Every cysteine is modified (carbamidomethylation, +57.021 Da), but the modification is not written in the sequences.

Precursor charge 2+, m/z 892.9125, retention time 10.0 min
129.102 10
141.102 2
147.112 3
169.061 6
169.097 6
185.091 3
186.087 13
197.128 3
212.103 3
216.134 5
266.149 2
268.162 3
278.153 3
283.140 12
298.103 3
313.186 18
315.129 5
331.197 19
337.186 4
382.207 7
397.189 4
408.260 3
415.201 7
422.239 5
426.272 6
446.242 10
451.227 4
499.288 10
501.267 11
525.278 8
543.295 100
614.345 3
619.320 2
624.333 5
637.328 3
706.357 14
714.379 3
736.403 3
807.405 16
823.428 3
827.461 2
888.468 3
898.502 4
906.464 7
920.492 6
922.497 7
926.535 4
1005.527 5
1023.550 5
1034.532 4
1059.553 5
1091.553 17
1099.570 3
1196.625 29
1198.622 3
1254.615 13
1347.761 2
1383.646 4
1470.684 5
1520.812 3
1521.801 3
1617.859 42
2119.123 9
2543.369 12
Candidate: GQESEYGNITYPPAMK
Est. probability: 99%
Alternatives: none found
Chemical formula: C78H117N19O27S
Monoisotopic mass: 1783.8087 Da
Precursor neutral mass: 1783.810 Da
Order taken from the database: G1-Q2, P13-A14
Peak assignments:
129.102  y1-H2O
141.102  int. PA-CO
147.112  y1
169.061  b2-NH3
169.097  int. PA
186.087  b2
266.149  int. PPA
278.153  y2
298.103  b3-NH3
315.129  b3
397.189  int. PPAM
446.242  y4
543.295  y5
706.357  y6
807.405  y7
920.492  y8
1034.532  y9
1091.553  y10
1254.615  y11
1383.646  y12
1470.684  y13

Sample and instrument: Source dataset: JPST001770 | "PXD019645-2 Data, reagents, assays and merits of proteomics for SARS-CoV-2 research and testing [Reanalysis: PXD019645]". Proteins were digested with trypsin. Source instrument: Orbitrap Fusion Lumos.